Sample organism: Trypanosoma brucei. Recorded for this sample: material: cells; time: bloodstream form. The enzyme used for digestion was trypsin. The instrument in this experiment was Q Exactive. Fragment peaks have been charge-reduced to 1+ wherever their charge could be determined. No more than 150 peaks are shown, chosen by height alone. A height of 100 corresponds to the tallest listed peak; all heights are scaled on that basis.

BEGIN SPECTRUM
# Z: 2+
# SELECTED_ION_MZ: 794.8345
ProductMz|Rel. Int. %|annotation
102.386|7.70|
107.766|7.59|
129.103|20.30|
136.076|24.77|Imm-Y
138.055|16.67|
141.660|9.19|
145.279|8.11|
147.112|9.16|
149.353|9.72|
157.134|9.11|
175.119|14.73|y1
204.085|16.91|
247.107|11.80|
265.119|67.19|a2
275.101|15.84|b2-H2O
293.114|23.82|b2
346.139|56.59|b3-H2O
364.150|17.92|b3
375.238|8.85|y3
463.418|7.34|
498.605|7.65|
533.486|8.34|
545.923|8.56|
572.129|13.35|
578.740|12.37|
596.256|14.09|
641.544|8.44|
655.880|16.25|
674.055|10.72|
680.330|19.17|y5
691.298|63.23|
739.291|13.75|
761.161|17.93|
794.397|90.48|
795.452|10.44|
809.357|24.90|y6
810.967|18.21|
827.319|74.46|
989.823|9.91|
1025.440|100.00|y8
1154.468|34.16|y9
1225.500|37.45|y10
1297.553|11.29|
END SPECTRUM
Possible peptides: {"EYAAESEEC[+71.0371]MTVR": 0.70}
Precursor neutral mass: 1587.654 Da